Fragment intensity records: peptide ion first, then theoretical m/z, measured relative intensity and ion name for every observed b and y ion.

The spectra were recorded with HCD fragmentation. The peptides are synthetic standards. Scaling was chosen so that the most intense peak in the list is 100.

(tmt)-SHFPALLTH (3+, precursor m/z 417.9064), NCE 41
156.077 -> I=88 y1
227.634 -> I=7 b2^2
257.124 -> I=37 y2
301.168 -> I=7 b3^2
317.202 -> I=95 b1
326.195 -> I=1 y6^2
349.695 -> I=3 b4^2
370.208 -> I=8 y3
385.213 -> I=4 b5^2
454.261 -> I=100 b2
483.293 -> I=4 y4
554.330 -> I=6 y5
601.330 -> I=22 b3
769.419 -> I=2 b5

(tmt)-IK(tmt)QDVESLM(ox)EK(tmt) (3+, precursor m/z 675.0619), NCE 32
326.681 -> I=3 y3^2
343.254 -> I=5 b1
350.760 -> I=4 b2^2
376.276 -> I=12 y1
414.789 -> I=4 b3^2
472.302 -> I=100 b4^2
505.318 -> I=14 y2
521.837 -> I=17 b5^2
586.358 -> I=36 b6^2
629.874 -> I=28 b7^2
652.354 -> I=11 y3
686.416 -> I=20 b8^2
759.934 -> I=5 b9^2
765.438 -> I=5 y4
824.455 -> I=6 b10^2
840.966 -> I=4 y10^2
852.470 -> I=8 y5
943.598 -> I=4 b4
981.512 -> I=4 y6
1042.666 -> I=2 b5
1080.581 -> I=10 y7
1171.709 -> I=4 b6
1195.608 -> I=1 y8
1258.741 -> I=2 b7
1371.825 -> I=1 b8

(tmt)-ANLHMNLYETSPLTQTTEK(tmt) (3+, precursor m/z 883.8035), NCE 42
301.207 -> I=6 b1
333.200 -> I=88 b4^2
376.276 -> I=32 y1
398.720 -> I=28 b5^2
415.250 -> I=33 b2
455.742 -> I=100 b6^2
505.318 -> I=13 y2
512.284 -> I=25 b7^2
528.334 -> I=63 b3
593.816 -> I=3 b8^2
606.366 -> I=15 y3
658.337 -> I=2 b9^2
665.393 -> I=27 b4
707.414 -> I=14 y4
796.434 -> I=6 b5
835.472 -> I=4 y5
910.477 -> I=7 b6
936.520 -> I=6 y6
1023.561 -> I=2 b7
1049.604 -> I=1 y7
1146.657 -> I=3 y8

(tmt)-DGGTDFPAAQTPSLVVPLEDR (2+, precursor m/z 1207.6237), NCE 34
175.119 -> I=22 y1
290.146 -> I=10 y2
345.197 -> I=19 b1
402.219 -> I=3 b2
419.188 -> I=3 y3
459.240 -> I=3 b3
560.288 -> I=6 b4
629.325 -> I=47 y5
675.315 -> I=100 b5
728.394 -> I=17 y6
822.383 -> I=40 b6
827.462 -> I=7 y7
919.436 -> I=4 b7
940.546 -> I=2 y8
990.473 -> I=14 b8
1027.578 -> I=3 y9
1061.510 -> I=11 b9
1124.631 -> I=37 y10
1189.569 -> I=16 b10
1225.679 -> I=11 y11
1290.616 -> I=18 b11
1353.737 -> I=8 y12
1424.774 -> I=8 y13
1495.812 -> I=5 y14
1587.785 -> I=3 b14
1592.864 -> I=21 y15
1686.854 -> I=4 b15
1739.933 -> I=13 y16
1785.922 -> I=4 b16
1854.960 -> I=2 y17

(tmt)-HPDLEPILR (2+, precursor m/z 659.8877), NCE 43
175.119 -> I=76 y1
288.203 -> I=14 y2
346.700 -> I=10 b4^2
367.229 -> I=96 b1
401.287 -> I=2 y3
411.221 -> I=12 b5^2
459.748 -> I=9 b6^2
464.282 -> I=5 b2
498.340 -> I=100 y4
579.309 -> I=33 b3
627.382 -> I=4 y5
692.393 -> I=8 b4
740.466 -> I=62 y6
821.435 -> I=18 b5
855.493 -> I=6 y7
918.488 -> I=3 b6
952.546 -> I=51 y8
1031.572 -> I=2 b7

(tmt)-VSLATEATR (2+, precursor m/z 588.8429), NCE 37
175.119 -> I=85 y1
276.167 -> I=19 y2
329.239 -> I=54 b1
347.204 -> I=57 y3
416.271 -> I=33 b2
476.246 -> I=6 y4
529.355 -> I=33 b3
577.294 -> I=10 y5
600.392 -> I=52 b4
648.331 -> I=22 y6
701.440 -> I=41 b5
761.415 -> I=20 y7
830.482 -> I=69 b6
848.447 -> I=100 y8
901.519 -> I=39 b7

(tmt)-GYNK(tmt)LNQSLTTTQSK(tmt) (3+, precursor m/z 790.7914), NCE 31
287.192 -> I=4 b1
376.276 -> I=20 y1
450.255 -> I=4 b2
461.282 -> I=12 b4^2
463.308 -> I=40 y2
517.824 -> I=22 b5^2
564.298 -> I=4 b3
574.845 -> I=38 b6^2
591.366 -> I=38 y3
638.874 -> I=58 b7^2
682.390 -> I=96 b8^2
692.414 -> I=54 y4
738.932 -> I=100 b9^2
789.456 -> I=100 b10^2
793.462 -> I=72 y5
839.980 -> I=38 b11^2
890.504 -> I=24 b12^2
894.509 -> I=90 y6
904.038 -> I=8 y12^2
921.556 -> I=4 b4
954.533 -> I=28 b13^2
961.060 -> I=12 y13^2
998.049 -> I=14 b14^2
1007.593 -> I=28 y7
1034.640 -> I=6 b5
1042.591 -> I=6 y14^2
1094.625 -> I=32 y8
1148.683 -> I=8 b6
1222.684 -> I=12 y9
1276.741 -> I=4 b7
1336.727 -> I=14 y10
1363.773 -> I=4 b8
1449.811 -> I=6 y11
1476.858 -> I=4 b9
1577.905 -> I=4 b10

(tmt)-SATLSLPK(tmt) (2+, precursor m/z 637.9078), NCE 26
317.202 -> I=14 b1
376.276 -> I=5 y1
388.239 -> I=19 b2
473.328 -> I=100 y2
489.287 -> I=21 b3
586.413 -> I=15 y3
602.371 -> I=27 b4
673.445 -> I=36 y4
689.403 -> I=31 b5
786.529 -> I=16 y5
802.487 -> I=53 b6
887.576 -> I=17 y6
958.613 -> I=12 y7

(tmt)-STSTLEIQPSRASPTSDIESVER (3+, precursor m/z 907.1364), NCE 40
175.119 -> I=97 y1
304.162 -> I=11 y2
317.202 -> I=27 b1
403.230 -> I=8 y3
418.250 -> I=13 b2
490.262 -> I=46 y4
505.282 -> I=15 b3
606.330 -> I=48 b4
619.305 -> I=4 y5
715.396 -> I=12 b11^2
719.414 -> I=41 b5
732.389 -> I=67 y6
794.431 -> I=5 b13^2
815.905 -> I=9 y15^2
848.456 -> I=100 b6
934.448 -> I=10 y8
936.477 -> I=11 y17^2
961.540 -> I=26 b7
994.510 -> I=46 b17^2
1000.998 -> I=4 y18^2
1035.495 -> I=9 y9
1089.599 -> I=24 b8
1115.574 -> I=6 b19^2
1132.548 -> I=24 y10
1159.090 -> I=5 b20^2
1219.580 -> I=14 y11
1273.145 -> I=7 b22^2
1290.617 -> I=17 y12

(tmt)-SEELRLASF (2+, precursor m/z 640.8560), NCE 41
166.086 -> I=21 y1
253.118 -> I=22 y2
317.202 -> I=9 b1
422.740 -> I=31 b5^2
446.245 -> I=28 b2
479.282 -> I=6 b6^2
514.801 -> I=6 b7^2
558.317 -> I=12 b8^2
575.287 -> I=100 b3
593.341 -> I=6 y5
688.371 -> I=33 b4
706.425 -> I=47 y6
835.467 -> I=18 y7
964.510 -> I=10 y8

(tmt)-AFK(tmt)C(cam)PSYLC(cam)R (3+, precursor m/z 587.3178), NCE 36
175.119 -> I=84 y1
301.207 -> I=32 b1
335.150 -> I=9 y2
403.270 -> I=29 b3^2
448.276 -> I=14 b2
483.286 -> I=58 b4^2
575.328 -> I=76 b6^2
611.297 -> I=9 y4
656.860 -> I=100 b7^2
698.329 -> I=8 y5
713.402 -> I=42 b8^2
730.373 -> I=40 y9^2
793.417 -> I=32 b9^2
795.382 -> I=59 y6
955.412 -> I=25 y7
1312.670 -> I=3 y8

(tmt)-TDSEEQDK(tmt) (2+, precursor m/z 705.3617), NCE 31
331.218 -> I=7 b1
376.276 -> I=97 y1
446.245 -> I=55 b2
491.303 -> I=7 y2
619.361 -> I=15 y3
662.319 -> I=17 b4
748.404 -> I=20 y4
791.362 -> I=22 b5
919.421 -> I=8 b6
964.478 -> I=46 y6
1034.448 -> I=100 b7
1079.505 -> I=8 y7

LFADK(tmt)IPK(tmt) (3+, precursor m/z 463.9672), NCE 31
237.168 -> I=8 y2^2
261.160 -> I=12 b2
332.197 -> I=2 b3
376.276 -> I=9 y1
402.744 -> I=4 b5^2
472.339 -> I=14 y4^2
473.328 -> I=100 y2
529.852 -> I=9 y5^2
565.371 -> I=44 y6^2
638.905 -> I=10 y7^2
804.482 -> I=8 b5
917.566 -> I=1 b6

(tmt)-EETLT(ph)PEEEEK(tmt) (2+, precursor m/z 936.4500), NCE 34
359.213 -> I=20 b1
376.276 -> I=30 y1
488.255 -> I=27 b2
505.318 -> I=18 y2
589.303 -> I=28 b3
634.361 -> I=16 y3
702.387 -> I=20 b4
763.404 -> I=13 y4
883.401 -> I=1 b5
892.446 -> I=5 y5
989.499 -> I=100 y6
1109.496 -> I=1 b7
1496.624 -> I=2 b10